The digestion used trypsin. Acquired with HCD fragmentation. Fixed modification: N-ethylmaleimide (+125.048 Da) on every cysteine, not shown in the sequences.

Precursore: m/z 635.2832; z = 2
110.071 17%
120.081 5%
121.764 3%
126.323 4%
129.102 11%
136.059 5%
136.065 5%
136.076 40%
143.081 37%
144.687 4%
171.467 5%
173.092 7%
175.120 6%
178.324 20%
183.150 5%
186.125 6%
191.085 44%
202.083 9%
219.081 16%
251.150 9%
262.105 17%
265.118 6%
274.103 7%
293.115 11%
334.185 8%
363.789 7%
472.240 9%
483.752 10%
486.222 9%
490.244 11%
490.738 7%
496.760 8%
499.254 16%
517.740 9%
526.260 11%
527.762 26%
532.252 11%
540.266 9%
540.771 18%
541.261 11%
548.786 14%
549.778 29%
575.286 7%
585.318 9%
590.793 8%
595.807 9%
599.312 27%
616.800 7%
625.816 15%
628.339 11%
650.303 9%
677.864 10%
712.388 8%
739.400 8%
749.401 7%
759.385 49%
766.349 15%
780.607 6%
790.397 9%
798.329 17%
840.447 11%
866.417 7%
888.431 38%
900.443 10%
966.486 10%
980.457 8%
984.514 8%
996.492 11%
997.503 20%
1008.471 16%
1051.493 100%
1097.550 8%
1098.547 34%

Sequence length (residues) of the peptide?
It has 10 residues.

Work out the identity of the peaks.
  262.105 y2
  472.240 y4
  628.339 y5
  759.385 y6
  888.431 y7
  1051.493 y8
  219.081 b2
  798.329 b6
  1008.471 b8
  517.740 y8-NH3(2+)
  191.085 a2
  136.076 imm Y

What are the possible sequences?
{"SMYEMRPINE": "firm"}

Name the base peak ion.
The peak at m/z 1051.493 is y8: the last 8 residues (YEMRPINE), charge 1+.

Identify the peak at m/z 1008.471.
The peak at m/z 1008.471 is b8: the first 8 residues (SMYEMRPI), charge 1+.

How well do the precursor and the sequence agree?
Referenced to the computed m/z of 635.2837, the error is -0.9 ppm.

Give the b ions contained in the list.
b2, b6 and b8.